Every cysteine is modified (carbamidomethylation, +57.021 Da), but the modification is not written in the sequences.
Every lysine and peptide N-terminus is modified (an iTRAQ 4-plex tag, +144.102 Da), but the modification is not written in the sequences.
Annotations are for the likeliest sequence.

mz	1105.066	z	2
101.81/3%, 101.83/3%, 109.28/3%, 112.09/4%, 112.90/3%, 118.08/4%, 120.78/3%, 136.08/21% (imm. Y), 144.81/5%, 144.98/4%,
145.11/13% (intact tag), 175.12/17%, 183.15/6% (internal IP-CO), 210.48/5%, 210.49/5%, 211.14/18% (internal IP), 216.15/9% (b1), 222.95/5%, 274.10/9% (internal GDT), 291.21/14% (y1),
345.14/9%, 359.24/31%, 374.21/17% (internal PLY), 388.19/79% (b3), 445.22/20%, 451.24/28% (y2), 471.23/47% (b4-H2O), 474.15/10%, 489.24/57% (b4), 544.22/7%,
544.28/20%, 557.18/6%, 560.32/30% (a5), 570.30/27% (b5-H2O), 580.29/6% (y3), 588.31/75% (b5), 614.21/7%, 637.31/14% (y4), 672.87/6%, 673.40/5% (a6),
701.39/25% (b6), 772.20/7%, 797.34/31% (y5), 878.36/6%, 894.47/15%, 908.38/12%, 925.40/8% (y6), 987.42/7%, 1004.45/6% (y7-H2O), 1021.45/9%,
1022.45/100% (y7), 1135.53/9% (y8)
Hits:
- AGDTVIPLYIPQCGECK, firm
PTMs: only the fixed ones
Formula: C91[13C]6H157N23[15N]2O29S2
From protein: Alcohol dehydrogenase class-3 (Adh5, P28474)
Protein positions: 85-101
Protein's organism: Mus musculus
Observed mass: 2208.117 Da
Order not shown by the fragments: G2-D3, P7-Y9

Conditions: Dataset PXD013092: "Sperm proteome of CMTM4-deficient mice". Organism(s): Mus musculus. Sample conditions: material: sperm; itraq mix: Cmtm4 knockout and wild type. Proteins were proteolysed with trypsin. MS used: Q Exactive.